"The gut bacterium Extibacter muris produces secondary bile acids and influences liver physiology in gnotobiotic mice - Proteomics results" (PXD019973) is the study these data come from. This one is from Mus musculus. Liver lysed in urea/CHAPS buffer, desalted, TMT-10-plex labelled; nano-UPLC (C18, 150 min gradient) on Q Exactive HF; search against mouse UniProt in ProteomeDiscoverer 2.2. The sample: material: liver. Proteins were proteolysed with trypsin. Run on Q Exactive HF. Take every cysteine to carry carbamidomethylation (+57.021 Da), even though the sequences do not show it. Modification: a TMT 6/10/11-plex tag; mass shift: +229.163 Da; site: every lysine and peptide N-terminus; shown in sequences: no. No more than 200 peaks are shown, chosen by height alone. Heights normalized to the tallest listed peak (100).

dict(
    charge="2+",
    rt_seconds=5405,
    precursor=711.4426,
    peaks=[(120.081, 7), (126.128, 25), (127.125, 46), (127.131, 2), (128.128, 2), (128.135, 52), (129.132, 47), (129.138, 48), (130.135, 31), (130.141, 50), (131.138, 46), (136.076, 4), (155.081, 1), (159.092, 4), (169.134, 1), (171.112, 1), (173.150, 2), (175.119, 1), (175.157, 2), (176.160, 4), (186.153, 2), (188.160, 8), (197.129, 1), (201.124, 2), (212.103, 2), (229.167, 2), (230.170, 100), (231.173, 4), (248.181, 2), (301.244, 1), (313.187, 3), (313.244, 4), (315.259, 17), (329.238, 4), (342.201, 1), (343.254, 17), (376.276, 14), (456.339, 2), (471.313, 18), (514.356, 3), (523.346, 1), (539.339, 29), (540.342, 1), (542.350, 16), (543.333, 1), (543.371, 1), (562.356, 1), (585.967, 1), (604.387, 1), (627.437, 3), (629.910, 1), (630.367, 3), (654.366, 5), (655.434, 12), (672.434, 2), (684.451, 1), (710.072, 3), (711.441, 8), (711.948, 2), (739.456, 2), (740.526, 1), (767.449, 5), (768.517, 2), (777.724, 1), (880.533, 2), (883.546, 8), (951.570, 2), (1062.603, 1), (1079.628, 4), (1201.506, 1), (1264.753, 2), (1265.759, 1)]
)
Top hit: IQALLDKY
Conf.: secure, 99%
Modified residues: only the fixed ones | Error: +0.8 ppm | Intensity explained: 87% | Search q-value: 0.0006 | Precursor neutral mass: 1420.871 Da | Cleavage: one end was not made by the enzyme | Stretches of unproven order: K7-Y8
Explained peaks:
126.128 reporter
127.125 reporter
127.131 reporter
128.128 reporter
128.135 reporter
129.132 reporter
129.138 reporter
130.135 reporter
130.141 reporter
131.138 reporter
136.076 immonium Y
230.170 intact tag
231.173 intact tag isotope
313.187 internal QAL
315.259 a1
342.201 internal LLD
343.254 b1
471.313 b2
514.356 a3
539.339 y2
540.342 y2 isotope
542.350 b3
627.437 a4
654.366 y3
655.434 b4
711.441 p^2
711.948 p^2 isotope
740.526 a5
767.449 y4
768.517 b5
880.533 y5
883.546 b6
951.570 y6
1062.603 y7-NH3
1079.628 y7